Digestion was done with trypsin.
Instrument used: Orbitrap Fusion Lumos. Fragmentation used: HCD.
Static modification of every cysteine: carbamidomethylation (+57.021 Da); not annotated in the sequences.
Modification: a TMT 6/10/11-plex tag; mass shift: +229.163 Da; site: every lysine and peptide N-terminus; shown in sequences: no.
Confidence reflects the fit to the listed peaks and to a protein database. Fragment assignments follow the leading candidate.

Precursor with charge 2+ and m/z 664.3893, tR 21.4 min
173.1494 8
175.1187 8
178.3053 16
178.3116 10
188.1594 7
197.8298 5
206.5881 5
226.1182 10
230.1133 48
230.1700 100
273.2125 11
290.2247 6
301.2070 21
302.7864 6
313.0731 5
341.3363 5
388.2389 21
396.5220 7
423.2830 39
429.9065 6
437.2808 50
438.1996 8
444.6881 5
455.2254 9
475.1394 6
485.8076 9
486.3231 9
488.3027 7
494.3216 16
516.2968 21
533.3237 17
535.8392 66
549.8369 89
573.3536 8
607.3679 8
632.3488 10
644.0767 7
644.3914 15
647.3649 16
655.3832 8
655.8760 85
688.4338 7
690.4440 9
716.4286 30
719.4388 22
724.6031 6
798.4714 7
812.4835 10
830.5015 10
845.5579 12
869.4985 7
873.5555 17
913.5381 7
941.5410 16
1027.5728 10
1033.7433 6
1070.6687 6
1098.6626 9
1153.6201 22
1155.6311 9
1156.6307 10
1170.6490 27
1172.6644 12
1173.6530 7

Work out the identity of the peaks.
230.1133 is y2 +PN | 455.2254 is y4 +PQ | 812.4835 is y5 +K | 1027.5728 is y7 +SQ | 301.2070 is b1 +A | 388.2389 is b2 +S | 516.2968 is b3 +Q | 873.5555 is b4 +K | 437.2808 is b4++ | 485.8076 is b5++ +P | 1098.6626 is b6 +Q | 549.8369 is b6++ | 438.1996 is y4-NH3 | 273.2125 is a1 | 488.3027 is a3 | 845.5579 is a4 | 1070.6687 is a6 | 655.3832 is prec-H2O++ | 655.8760 is prec-NH3++ | 573.3536 is internal SQK | 230.1700 is intact tag

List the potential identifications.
{"ASQKPQPN": "98%"}

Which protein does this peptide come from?
General vesicular transport factor p115 (Uso1, Q9Z1Z0), residues 593 to 600.

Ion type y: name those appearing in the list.
y2, y4, y5 and y7.